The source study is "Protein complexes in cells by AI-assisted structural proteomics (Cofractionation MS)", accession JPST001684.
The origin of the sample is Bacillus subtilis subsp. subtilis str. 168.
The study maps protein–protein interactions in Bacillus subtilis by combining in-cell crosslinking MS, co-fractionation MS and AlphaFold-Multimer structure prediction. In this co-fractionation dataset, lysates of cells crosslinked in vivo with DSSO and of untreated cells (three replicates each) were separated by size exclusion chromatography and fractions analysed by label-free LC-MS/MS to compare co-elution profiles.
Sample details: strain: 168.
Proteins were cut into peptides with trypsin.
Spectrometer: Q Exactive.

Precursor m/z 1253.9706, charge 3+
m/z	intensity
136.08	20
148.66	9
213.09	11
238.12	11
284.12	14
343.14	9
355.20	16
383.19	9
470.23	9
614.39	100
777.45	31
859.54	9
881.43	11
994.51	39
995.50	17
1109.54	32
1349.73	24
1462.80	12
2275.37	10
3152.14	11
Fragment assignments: [(614.39, "y6"), (777.45, "y7 +Y"), (1349.73, "y13"), (1462.80, "y14 +I"), (881.43, "b8"), (994.51, "b9 +I"), (1109.54, "b10 +D"), (213.09, "internal DP"), (284.12, "internal PDA"), (343.14, "internal PMN"), (355.20, "internal PGTV"), (383.19, "internal PDAV"), (136.08, "imm. Y")]
Interpretation: HMQNGVTLIDPMNTYISPDAVIGSDTVIYPGTVIK (prob. 0.60)
Precursor neutral mass: 3758.890 Da